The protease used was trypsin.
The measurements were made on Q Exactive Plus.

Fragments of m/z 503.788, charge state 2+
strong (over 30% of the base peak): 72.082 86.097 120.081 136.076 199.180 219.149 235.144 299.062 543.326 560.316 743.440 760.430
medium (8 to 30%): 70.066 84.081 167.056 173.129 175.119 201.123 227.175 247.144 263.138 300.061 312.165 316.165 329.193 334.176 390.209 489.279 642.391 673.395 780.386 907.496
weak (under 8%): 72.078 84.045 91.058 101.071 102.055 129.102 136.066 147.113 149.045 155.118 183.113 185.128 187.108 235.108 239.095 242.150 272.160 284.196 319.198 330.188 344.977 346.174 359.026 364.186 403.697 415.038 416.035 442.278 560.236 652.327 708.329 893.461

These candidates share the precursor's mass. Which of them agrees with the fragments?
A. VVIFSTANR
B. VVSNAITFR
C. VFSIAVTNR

Answer: C
How many b and y ions does each candidate match? 2 for A, 2 for B and 9 for C.

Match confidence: 0.99
Identified fragments:
immonium V	72.082
immonium L/I	86.097
immonium F	120.081
SI-CO internal	173.129
y_1	175.119
SI-H2O internal	183.113
IA internal	185.128
SI internal	201.123
a_2	219.149
FS internal	235.108
b_2	247.144
SIA internal	272.160
IAV internal	284.196
b_3-H2O	316.165
b_3	334.176
y_3	390.209
y_4	489.279
y_5	560.316
y_6	673.395
y_7	760.430
y_8	907.496